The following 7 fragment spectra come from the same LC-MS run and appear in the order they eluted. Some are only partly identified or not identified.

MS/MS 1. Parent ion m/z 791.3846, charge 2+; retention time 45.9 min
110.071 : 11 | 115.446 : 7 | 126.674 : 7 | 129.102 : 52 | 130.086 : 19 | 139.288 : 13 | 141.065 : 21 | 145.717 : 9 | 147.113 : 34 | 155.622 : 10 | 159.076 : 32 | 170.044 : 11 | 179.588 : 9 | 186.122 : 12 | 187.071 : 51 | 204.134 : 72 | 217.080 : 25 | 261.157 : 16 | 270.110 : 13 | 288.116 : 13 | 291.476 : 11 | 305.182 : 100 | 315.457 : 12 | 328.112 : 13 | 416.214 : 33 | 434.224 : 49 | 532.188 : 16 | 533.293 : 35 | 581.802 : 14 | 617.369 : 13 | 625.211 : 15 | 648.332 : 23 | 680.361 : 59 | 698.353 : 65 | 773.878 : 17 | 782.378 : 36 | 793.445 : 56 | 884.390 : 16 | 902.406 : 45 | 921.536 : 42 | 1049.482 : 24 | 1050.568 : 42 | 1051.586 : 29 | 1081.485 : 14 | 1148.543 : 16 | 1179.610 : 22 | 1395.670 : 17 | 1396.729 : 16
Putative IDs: {"GETDEEKLFVETGK": "very strong, 99%"}
Mods: none | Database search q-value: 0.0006
What each peak is: 305.182: y3, 204.134: y2, 698.353: y12(2+), 680.361: y6, 793.445: y7, 129.102: y1-18, 187.071: b2, 434.224: y4, 902.406: b8, 921.536: y8, 782.378: prec-18(2+), 533.293: y5, 147.113: y1, 416.214: y4-18, 159.076: a2, 217.080: internal TD, 1049.482: b9, 130.086: y1-17, 1148.543: b10, 532.188: b5, 261.157: internal LF, 884.390: b8-18, 581.802: y10-17(2+), 270.110: b3-18, 288.116: b3, 186.122: y2-18

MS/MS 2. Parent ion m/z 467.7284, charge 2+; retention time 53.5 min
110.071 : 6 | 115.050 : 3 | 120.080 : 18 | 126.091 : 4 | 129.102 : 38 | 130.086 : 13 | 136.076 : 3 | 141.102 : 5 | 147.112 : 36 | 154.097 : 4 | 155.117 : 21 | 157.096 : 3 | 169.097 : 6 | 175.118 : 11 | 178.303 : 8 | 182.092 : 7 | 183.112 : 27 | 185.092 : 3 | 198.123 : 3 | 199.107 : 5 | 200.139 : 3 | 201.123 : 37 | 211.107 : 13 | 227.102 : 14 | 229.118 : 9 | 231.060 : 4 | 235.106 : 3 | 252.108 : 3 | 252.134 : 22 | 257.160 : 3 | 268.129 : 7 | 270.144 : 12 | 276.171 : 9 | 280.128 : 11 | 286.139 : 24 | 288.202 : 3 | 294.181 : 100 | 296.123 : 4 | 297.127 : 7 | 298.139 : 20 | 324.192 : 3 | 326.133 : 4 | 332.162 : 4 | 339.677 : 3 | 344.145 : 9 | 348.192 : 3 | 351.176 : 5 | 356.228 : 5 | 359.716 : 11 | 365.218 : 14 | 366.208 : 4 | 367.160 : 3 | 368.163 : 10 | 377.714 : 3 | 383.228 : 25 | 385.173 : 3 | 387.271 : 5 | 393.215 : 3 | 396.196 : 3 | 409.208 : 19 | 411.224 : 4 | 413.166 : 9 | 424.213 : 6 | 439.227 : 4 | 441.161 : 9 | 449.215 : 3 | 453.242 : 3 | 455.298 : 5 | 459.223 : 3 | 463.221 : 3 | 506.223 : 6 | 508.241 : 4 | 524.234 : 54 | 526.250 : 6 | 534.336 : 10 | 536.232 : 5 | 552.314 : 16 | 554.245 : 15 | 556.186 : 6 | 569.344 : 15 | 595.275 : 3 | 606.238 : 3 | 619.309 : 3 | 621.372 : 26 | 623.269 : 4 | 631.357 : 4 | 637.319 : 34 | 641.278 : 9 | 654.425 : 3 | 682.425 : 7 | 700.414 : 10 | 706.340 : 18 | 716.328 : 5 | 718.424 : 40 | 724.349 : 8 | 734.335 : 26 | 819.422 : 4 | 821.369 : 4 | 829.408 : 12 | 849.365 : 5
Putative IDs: {"D(-h2o)LSLDDFK": "weak, 50%", "DLS(-h2o)LDDFK": "very weak, 35%"}
The site of the modification is ambiguous.
What each peak is for the first candidate: 294.181: y2, 524.234: y4, 129.102: y1-18, 147.112: y1, 637.319: y5, 183.112: a2, 383.228: a4, 298.139: b3, 409.208: y3, 706.340: y6-18, 120.080: imm(F), 211.107: b2, 130.086: y1-17, 270.144: a3, 280.128: b3-18, 276.171: y2-18, 344.145: internal LDD, 641.278: b6, 724.349: y6, 506.223: y4-18, 526.250: b5, 623.269: b6-18, 411.224: b4, 508.241: b5-18, 819.422: y7-18, 393.215: b4-18, 619.309: y5-18

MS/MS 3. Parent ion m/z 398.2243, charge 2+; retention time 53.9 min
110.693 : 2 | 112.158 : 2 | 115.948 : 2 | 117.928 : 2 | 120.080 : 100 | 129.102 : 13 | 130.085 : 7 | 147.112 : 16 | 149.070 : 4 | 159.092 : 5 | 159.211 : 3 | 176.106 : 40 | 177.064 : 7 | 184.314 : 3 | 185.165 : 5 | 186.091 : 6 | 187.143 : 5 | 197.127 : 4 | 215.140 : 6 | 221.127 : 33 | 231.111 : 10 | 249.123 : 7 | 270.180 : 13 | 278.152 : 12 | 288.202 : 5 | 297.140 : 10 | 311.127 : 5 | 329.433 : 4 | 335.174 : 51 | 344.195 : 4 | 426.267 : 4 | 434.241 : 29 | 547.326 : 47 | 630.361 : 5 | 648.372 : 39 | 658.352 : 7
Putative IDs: {"FTLVGMK": "very strong, 99%"}
Mods: none | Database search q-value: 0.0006
What each peak is: 120.080: imm(F), 335.174: y3, 547.326: y5, 648.372: y6, 221.127: a2, 434.241: y4, 147.112: y1, 129.102: y1-18, 270.180: internal LVG, 278.152: y2, 231.111: b2-18, 130.085: y1-17, 249.123: b2, 215.140: internal TL, 187.143: internal TL-28, 630.361: y6-18, 197.127: internal TL-18, 344.195: b3-18

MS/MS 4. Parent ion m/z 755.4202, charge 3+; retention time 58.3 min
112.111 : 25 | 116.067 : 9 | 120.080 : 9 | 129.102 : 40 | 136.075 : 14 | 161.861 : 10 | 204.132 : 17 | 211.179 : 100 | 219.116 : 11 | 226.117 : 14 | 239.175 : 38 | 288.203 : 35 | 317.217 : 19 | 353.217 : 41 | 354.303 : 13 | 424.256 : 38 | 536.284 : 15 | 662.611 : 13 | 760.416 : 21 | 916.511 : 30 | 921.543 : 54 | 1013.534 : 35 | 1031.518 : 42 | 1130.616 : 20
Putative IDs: {"(+26)-VLNALKPEKDVDGVTDINLGK": "weak, 40%"}
What each peak is: 211.179: a2, 1031.518: y10, 353.217: b3, 129.102: y1-18, 424.256: b4, 239.175: b2, 1013.534: y19(2+), 916.511: y9, 760.416: y7, 1130.616: y11, 317.217: y3, 204.132: y2

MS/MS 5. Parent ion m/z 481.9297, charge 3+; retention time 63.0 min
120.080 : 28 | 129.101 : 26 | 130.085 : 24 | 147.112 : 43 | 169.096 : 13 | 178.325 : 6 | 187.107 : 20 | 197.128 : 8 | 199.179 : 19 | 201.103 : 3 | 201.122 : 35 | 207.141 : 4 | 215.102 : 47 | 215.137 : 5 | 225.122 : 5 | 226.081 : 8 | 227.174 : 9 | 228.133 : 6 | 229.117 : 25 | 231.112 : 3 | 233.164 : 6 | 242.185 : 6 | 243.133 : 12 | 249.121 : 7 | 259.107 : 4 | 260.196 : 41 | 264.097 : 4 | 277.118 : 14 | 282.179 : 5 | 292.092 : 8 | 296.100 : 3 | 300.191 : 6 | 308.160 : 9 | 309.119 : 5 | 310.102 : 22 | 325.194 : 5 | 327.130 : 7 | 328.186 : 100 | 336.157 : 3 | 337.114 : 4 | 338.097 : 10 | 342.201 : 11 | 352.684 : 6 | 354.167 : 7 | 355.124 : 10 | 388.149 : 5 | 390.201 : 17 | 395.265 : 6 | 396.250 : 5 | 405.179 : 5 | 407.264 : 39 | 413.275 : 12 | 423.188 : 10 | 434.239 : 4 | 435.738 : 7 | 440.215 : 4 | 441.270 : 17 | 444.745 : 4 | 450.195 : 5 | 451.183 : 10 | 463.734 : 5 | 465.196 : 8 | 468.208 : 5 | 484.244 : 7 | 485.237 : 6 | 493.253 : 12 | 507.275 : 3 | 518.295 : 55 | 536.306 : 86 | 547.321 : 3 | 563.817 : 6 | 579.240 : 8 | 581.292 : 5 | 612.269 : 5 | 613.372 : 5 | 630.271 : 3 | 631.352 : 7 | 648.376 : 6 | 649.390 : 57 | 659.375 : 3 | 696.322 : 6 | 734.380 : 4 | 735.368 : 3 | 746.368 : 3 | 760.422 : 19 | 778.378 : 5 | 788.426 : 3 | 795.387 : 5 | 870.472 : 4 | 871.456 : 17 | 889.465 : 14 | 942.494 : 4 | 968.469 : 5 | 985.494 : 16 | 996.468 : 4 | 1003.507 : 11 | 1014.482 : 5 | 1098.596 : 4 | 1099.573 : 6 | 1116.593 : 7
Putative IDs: {"VDLLNQ(-nh3)EIEFLK": "weak, 60%", "VDLLN(-nh3)QEIEFLK": "very weak, 15%"}
The site of the modification is ambiguous.
What each peak is for the first candidate: 328.186: b3, 536.306: y4, 649.390: y5, 518.295: y4-18, 215.102: b2, 147.112: y1, 260.196: y2, 407.264: y3, 201.122: internal DL-28, 120.080: imm(F), 129.101: y1-18, 229.117: internal DL, 130.085: y1-17, 187.107: a2, 199.179: internal LL-28, 760.422: y6-18, 441.270: b4, 390.201: internal IEF, 871.456: y7-18, 985.494: y8-18, 889.465: y7, 277.118: internal EF, 493.253: y8-18(2+), 243.133: internal EI, 413.275: a4, 342.201: internal DLL, 1003.507: y8, 355.124: internal NQ(-nh3)E, 227.174: internal LL, 226.081: internal NQ(-nh3), 249.121: internal EF-28, 354.167: internal Q(-nh3)EI, 1116.593: y9, 242.185: y2-18, 1099.573: y9-17, 300.191: a3, 228.133: internal LN, 468.208: internal LNQ(-nh3)E, 795.387: b7, 225.122: internal EI-18, 215.137: internal EI-28, 337.114: internal NQ(-nh3)E-18, 259.107: internal EF-18, 336.157: internal Q(-nh3)EI-18

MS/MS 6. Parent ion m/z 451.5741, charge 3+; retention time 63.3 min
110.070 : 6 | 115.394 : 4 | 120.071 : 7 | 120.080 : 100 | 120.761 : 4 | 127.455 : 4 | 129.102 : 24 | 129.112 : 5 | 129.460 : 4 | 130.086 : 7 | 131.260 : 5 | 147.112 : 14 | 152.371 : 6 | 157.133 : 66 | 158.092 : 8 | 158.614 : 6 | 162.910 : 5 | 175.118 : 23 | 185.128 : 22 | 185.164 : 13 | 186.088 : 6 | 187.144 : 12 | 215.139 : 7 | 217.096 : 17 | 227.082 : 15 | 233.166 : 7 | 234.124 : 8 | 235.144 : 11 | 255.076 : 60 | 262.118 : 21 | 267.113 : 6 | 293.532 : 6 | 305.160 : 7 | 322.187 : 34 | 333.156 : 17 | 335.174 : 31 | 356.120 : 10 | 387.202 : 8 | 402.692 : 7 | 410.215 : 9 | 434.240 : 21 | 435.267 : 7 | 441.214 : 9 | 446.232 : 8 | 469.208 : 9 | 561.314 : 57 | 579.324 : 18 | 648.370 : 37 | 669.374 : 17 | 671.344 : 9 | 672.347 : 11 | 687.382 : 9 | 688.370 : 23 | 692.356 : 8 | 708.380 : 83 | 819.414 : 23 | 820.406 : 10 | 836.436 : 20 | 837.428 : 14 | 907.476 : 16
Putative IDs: {"ALFNAQFGS(-h2o)IFR": "strong, 85%"}
Mods: dehydration on S9 | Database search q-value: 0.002
What each peak is: 120.080: imm(F), 708.380: y6, 157.133: a2, 561.314: y5, 322.187: y2, 819.414: y7-17, 175.118: y1, 185.128: b2, 262.118: internal FN, 836.436: y7, 333.156: internal FNA, 907.476: y8, 410.215: y7-17(2+), 158.092: y1-17, 234.124: internal FN-28, 446.232: b4, 387.202: internal FGS(-h2o)I, 305.160: y2-17, 435.267: y3, 186.088: internal NA, 129.112: imm(R)

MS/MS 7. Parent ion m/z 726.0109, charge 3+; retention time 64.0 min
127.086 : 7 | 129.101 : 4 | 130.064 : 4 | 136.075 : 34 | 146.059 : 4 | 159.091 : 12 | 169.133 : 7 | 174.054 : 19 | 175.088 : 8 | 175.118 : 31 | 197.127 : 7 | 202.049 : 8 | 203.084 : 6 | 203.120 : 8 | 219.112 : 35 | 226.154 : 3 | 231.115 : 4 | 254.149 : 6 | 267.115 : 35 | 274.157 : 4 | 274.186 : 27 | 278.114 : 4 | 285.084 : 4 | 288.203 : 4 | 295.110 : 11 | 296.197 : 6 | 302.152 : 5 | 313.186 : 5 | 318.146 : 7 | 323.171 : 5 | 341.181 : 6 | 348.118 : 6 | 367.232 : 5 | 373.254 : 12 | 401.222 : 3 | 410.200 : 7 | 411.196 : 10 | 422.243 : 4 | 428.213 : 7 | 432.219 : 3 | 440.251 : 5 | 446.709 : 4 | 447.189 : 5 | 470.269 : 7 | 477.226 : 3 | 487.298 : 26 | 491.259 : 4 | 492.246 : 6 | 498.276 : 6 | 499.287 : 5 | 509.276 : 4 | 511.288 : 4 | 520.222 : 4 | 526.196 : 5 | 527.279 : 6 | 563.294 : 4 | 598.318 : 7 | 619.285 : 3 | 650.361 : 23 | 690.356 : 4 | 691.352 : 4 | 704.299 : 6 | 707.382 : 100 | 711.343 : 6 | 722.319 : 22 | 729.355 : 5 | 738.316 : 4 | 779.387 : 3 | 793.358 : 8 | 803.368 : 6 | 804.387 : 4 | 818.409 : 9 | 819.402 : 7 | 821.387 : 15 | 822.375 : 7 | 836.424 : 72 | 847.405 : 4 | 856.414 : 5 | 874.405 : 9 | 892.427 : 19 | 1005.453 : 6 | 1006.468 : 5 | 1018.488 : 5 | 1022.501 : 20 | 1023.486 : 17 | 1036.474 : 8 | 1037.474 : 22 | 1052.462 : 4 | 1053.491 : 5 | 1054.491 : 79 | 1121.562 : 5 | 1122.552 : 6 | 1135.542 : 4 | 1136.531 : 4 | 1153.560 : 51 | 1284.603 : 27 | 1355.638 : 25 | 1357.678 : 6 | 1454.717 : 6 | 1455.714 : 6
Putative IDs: {"YMSSGPVVAMVW(diox)EGYNVVR": "strong, 90%"}
Mods: dioxidation on W12 | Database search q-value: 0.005
What each peak is: 707.382: y6, 1054.491: y8, 836.424: y7, 1153.560: y9, 267.115: a2, 136.075: imm(Y), 175.118: y1, 1284.603: y10, 274.186: y2, 487.298: y4, 1355.638: y11, 650.361: y5, 722.319: b7, 1037.474: y8-17, 892.427: b9, 821.387: b8, 159.091: imm(W), 373.254: y3, 295.110: b2, 874.405: b9-18, 818.409: y7-18, 203.120: internal MV-28, 175.088: internal AM-28, 1036.474: y8-18, 169.133: internal PV-28, 819.402: y7-17, 318.146: internal VW(diox), 197.127: internal PV, 470.269: y4-17, 410.200: y7-17(2+), 254.149: internal GPV, 1005.453: b10-18, 348.118: internal W(diox)E, 1455.714: y12 isotope, 704.299: b7-18, 803.368: b8-18, 203.084: internal AM, 341.181: internal SGPV, 498.276: internal PVVAM, 296.197: internal PVV, 1454.717: y12, 367.232: internal PVVA, 526.196: b5, 313.186: internal NVV, 302.152: internal VAM, 447.189: internal VW(diox)E, 1135.542: y9-18, 231.115: internal MV, 1136.531: y9-17, 520.222: internal AMVW(diox), 690.356: y6-17, 278.114: internal YN, 401.222: internal VVAM

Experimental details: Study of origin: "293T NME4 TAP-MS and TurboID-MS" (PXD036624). In terms of species, the sample is from Homo sapiens. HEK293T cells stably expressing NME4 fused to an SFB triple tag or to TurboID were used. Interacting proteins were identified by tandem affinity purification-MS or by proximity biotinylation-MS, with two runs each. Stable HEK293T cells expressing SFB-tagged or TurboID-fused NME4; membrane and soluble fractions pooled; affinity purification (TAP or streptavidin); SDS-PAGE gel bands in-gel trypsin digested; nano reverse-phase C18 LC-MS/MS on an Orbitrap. The enzyme used for digestion was trypsin. Instrument and fragmentation method: Q Exactive HF, HCD.